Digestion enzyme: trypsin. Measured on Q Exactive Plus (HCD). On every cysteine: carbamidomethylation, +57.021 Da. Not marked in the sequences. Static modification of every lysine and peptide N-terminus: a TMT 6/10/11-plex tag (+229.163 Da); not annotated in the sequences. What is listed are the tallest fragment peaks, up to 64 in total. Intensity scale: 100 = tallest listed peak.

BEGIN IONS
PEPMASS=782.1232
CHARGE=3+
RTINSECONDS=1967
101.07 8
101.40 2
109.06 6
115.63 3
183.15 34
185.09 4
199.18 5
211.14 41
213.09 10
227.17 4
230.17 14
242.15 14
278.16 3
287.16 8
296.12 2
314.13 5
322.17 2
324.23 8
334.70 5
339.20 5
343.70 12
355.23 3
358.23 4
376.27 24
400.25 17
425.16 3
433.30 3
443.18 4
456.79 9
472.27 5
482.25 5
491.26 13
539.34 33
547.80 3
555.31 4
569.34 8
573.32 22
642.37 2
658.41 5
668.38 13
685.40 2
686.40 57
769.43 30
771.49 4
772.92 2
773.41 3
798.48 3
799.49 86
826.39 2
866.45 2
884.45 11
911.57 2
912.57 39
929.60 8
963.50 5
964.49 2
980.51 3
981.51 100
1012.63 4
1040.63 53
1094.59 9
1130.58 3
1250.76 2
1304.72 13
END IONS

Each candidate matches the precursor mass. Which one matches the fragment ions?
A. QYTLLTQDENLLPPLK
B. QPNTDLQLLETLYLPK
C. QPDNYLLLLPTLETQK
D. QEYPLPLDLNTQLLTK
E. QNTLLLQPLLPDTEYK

Answer: E, QNTLLLQPLLPDTEYK. b and y ions that find a matching peak: 2 for A, 2 for B, 2 for C, 3 for D and 18 for E.

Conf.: almost certain, 99%
Annotated peaks:
| m/z | ion |
|---|---|
| 101.07 | Imm-Q |
| 183.15 | int(PL-CO) |
| 185.09 | int(PD-CO) |
| 199.18 | int(LL-CO) |
| 211.14 | int(PL) |
| 213.09 | int(PD) |
| 227.17 | int(LL) |
| 230.17 | intact tag |
| 242.15 | int(LQ) |
| 296.12 | int(PDT-H2O) |
| 314.13 | int(PDT) |
| 324.23 | int(PLL) |
| 339.20 | int(LQP) |
| 355.23 | int(LLQ) |
| 358.23 | b1+ |
| 376.27 | y1+ |
| 443.18 | int(PDTE) |
| 472.27 | b2+ |
| 482.25 | y6-H2O++ |
| 491.26 | y6++ |
| 539.34 | y2+ |
| 547.80 | y7++ |
| 555.31 | b3-H2O+ |
| 573.32 | b3+ |
| 658.41 | a4+ |
| 668.38 | y3+ |
| 686.40 | b4+ |
| 769.43 | y4+ |
| 771.49 | a5+ |
| 799.49 | b5+ |
| 866.45 | y5-H2O+ |
| 884.45 | y5+ |
| 912.57 | b6+ |
| 963.50 | y6-H2O+ |
| 981.51 | y6+ |
| 1012.63 | a7+ |
| 1040.63 | b7+ |
| 1094.59 | y7+ |
| 1250.76 | b9+ |
| 1304.72 | y9+ |